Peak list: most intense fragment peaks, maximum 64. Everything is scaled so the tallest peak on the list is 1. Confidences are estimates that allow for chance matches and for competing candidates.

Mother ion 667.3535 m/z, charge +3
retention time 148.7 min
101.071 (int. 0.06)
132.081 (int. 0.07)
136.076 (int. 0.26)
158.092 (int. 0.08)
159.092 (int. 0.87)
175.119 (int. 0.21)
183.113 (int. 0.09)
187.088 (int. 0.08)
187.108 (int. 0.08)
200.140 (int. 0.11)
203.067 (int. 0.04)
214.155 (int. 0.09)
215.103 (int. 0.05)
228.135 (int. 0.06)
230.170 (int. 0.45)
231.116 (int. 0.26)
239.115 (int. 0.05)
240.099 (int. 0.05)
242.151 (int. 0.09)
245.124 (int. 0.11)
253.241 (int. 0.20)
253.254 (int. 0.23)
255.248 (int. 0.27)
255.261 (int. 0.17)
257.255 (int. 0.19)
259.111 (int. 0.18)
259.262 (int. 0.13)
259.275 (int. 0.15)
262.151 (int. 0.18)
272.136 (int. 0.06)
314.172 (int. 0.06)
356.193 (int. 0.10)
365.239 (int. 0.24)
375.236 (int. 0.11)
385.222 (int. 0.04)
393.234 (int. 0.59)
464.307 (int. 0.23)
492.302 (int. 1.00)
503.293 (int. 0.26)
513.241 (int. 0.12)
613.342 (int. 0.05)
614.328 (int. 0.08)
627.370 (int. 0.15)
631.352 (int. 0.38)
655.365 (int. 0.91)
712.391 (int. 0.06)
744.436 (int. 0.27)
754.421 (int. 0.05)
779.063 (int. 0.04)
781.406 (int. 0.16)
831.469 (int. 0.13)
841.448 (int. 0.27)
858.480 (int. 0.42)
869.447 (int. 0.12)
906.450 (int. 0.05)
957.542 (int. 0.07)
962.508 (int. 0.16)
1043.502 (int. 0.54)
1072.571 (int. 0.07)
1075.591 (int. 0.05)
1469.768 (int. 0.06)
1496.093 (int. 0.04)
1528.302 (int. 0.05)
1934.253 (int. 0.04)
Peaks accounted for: 101.071 is imm(Q) | 136.076 is imm(Y) | 158.092 is y1-17 | 159.092 is imm(W) | 175.119 is y1 | 187.108 is int(DV-28) | 200.140 is int(NL-28) | 203.067 is int(SD) | 214.155 is int(LQ-28) | 215.103 is int(DV) | 228.135 is int(NL) | 230.170 is whole tag | 242.151 is int(LQ) | 245.124 is y2-17 | 262.151 is y2 | 356.193 is int(NLQ) | 365.239 is a1 | 375.236 is y3 | 393.234 is b1 | 464.307 is a2 | 492.302 is b2 | 503.293 is y4 | 613.342 is y5-18 | 614.328 is y5-17 | 627.370 is a3 | 631.352 is y5 | 655.365 is b3 | 744.436 is y6 | 841.448 is b4 | 858.480 is y7 | 957.542 is y8 | 1043.502 is b6 | 1072.571 is y9
Ranking:
1. [+229.1629]-YVYWSDVNLQQISR (almost certain, 99%)
Mods: a TMT 6/10/11-plex tag on the N-terminus; Molecular formula: C89[13C]4H139N22[15N]O26; Error: +1.0 ppm; Matched intensity: 71%; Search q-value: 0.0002; Precursor neutral mass: 1999.039 Da; Residues the ladder does not order: none

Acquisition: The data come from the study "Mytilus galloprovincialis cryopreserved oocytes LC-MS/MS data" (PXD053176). Sample source (organism): Mytilus galloprovincialis. The sample: material: oocytes; multiplexed conditions: seawater control, DMSO 1.5 M, ethylene glycol 1.5 M, each cryoprotectant with flash freezing or monitored slow freezing; fraction: 6. The protease here was trypsin. Analysis was carried out on LTQ Orbitrap Elite.